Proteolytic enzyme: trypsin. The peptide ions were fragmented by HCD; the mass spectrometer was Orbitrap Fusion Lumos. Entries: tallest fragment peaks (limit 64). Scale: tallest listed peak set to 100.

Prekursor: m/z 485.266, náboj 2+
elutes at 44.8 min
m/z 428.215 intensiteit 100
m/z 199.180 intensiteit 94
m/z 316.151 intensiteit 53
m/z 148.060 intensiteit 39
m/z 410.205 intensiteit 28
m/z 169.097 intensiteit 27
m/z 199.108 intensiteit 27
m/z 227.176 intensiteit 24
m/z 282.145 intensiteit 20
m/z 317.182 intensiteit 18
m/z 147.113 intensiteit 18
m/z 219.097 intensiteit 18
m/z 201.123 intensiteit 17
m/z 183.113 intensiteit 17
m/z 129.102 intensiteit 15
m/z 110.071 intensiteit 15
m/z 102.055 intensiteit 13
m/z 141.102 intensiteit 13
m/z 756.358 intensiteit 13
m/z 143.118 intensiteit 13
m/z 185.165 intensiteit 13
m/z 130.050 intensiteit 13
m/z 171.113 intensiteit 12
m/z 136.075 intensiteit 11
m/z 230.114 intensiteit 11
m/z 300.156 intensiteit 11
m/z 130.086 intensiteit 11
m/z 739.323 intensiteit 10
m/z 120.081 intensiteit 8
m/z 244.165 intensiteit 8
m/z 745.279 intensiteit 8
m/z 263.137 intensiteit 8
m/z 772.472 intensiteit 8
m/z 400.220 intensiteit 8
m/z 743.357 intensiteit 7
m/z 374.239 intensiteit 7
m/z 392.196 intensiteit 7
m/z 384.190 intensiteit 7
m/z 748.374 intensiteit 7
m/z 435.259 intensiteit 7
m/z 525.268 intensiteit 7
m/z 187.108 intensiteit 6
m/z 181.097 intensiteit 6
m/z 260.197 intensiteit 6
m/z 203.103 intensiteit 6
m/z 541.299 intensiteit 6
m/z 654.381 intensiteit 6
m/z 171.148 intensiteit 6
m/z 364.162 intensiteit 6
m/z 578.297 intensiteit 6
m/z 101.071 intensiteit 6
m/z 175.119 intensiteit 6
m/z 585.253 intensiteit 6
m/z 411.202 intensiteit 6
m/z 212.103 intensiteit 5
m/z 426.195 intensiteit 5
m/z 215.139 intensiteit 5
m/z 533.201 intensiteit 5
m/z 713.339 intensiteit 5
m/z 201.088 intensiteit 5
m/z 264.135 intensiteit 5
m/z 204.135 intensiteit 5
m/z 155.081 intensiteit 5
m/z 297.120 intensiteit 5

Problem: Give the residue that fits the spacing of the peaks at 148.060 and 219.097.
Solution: The peaks are 71.037 apart, matching alanine (A) with residue mass 71.037.

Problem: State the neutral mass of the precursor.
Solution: 968.517 Da, the result of (m/z minus 1.00728) times 2.

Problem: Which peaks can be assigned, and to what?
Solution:
148.060 → y1
219.097 → y2
316.151 → y3
743.357 → y7
227.176 → b2
654.381 → b6
130.050 → y1-18
201.088 → y2-18
426.195 → y4-18
199.180 → a2
282.145 → int PTT-18
300.156 → int PTT
428.215 → int PTTQ
525.268 → int PTTQP
101.071 → immonium Q
102.055 → immonium E

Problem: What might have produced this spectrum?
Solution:
1) IIPTTQPAE (95%)

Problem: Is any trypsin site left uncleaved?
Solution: No missed sites.

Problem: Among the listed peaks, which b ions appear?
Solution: b2 and b6.

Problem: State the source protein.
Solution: Oxysterol-binding protein-related protein 11 (OSBPL11, Q9BXB4), residues 739 to 747.